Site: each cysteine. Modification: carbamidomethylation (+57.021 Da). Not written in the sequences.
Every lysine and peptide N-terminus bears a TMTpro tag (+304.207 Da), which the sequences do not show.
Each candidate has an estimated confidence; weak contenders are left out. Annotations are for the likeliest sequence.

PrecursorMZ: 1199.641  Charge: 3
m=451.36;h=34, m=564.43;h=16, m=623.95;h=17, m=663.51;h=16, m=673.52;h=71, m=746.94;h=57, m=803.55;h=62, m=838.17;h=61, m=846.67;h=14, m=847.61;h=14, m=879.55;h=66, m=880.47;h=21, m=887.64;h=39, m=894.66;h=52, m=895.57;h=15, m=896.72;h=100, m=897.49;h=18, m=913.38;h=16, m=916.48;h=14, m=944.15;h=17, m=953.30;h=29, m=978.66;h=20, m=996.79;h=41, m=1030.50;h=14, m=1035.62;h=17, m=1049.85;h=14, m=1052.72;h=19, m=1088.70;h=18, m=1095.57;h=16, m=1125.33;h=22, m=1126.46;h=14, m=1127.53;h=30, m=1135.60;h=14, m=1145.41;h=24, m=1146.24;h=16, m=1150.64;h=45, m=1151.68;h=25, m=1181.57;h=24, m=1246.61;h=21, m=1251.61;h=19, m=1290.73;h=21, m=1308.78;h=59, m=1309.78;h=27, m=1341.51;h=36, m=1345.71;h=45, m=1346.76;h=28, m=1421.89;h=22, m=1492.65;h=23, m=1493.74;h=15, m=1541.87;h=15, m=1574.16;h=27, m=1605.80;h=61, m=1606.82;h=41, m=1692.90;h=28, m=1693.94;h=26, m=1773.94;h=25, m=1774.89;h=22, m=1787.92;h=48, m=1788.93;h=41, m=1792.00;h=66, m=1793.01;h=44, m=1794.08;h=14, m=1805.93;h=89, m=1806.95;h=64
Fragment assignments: 896.72 y14++, 1805.93 b13, 673.52 b9++, 879.55 y5, 1792.00 y14, 1806.95 b13 isotope, 803.55 b4 or b11++, 1605.80 b11, 1308.78 y10, 894.66 b13-H2O++, 1787.92 b13-H2O, 1150.64 y8, 1345.71 b9, 1793.01 y14 isotope, 996.79 y16++, 1788.93 b13-H2O isotope, 1606.82 b11 isotope, 1341.51 y22++, 451.36 y1, 953.30 y15++, 1346.76 b9 isotope, 1692.90 b12, 1309.78 y10 isotope, 1574.16 b26++, 1693.94 b12 isotope, 1151.68 y8 isotope, 1773.94 y14-H2O, 1145.41 b17++, 1492.65 b10, 1774.89 y14-H2O isotope, 1421.89 y11, 1290.73 y10-H2O, 1246.61 b8, 880.47 y5 isotope, 978.66 y6, 1251.61 y9, 1088.70 b16++, 944.15 y15-H2O++, 623.95 b8++, 1035.62 y7, 564.43 y2, 663.51 y3, 1493.74 b10 isotope, 916.48 b5, 1030.50 b6
Rank 1: GYYDINSEVFLSLPCILGTN(deam)GVSEVIK
Confidence: high
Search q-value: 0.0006 | Organism: Homo sapiens | Stretches of unproven order: G1-I5, S7-E8, P14-I16, S23-E24

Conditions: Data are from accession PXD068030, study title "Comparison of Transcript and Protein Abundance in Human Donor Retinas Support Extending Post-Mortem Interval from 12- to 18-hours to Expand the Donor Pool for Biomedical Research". The analysed material came from Homo sapiens. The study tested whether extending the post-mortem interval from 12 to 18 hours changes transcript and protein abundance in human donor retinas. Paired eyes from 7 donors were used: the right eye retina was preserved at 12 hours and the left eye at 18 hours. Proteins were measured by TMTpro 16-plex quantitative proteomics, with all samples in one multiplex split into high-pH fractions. Conditions of this sample: material: retina (macular punch inferior to fovea); mixed in multiplex: post-mortem interval 12 h and 18 h, 7 donors; fraction: high pH fraction 31% acetonitrile. Proteins were proteolysed with trypsin. Acquisition: CID on Orbitrap Eclipse. Expect fragment mass errors of up to 0.5 m/z.